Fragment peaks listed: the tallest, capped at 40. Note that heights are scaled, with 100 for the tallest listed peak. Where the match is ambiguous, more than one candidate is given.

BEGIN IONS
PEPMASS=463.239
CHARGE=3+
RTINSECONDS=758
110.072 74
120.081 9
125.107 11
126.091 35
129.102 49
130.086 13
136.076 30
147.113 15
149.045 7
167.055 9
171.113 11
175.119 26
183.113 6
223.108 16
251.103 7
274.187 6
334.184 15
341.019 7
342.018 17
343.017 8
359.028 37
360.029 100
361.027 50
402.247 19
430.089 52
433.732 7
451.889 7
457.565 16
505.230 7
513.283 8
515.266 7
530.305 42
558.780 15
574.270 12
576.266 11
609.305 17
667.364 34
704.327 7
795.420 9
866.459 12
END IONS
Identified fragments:
mz,ion
110.072,immonium H
136.076,immonium Y
171.113,b1
175.119,y1
223.108,int SY-CO
251.103,int SY
274.187,y2
334.184,y5^2
402.247,y3
433.732,y7^2
457.565,parent-NH3^3
505.230,b4-NH3
513.283,y4-NH3
515.266,y8^2
530.305,y4
558.780,y9^2
576.266,b5-NH3
609.305,y10^2
667.364,y5
704.327,b6-NH3
795.420,y6
866.459,y7
Ranked matches: {"(+42.01)-KTSYAQHQQVR": "probable, 90%"}
Theoretical neutral mass: 1386.7004 Da | Cleavages seen: 10 of 10 | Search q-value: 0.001 | Protein match: Small ribosomal subunit protein eS1 (RPS3A, P61247) | Protein positions: 152-162 | Taxon: Homo sapiens | Observed mass: 1386.695 Da | Residues the ladder does not order: none

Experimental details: The biological material was derived from Homo sapiens. Recorded for this sample: extract: 3-10 kDa ultrafiltration fraction. Digest: trypsin. Fragment spectra were generated by HCD and measured on Orbitrap Fusion Lumos.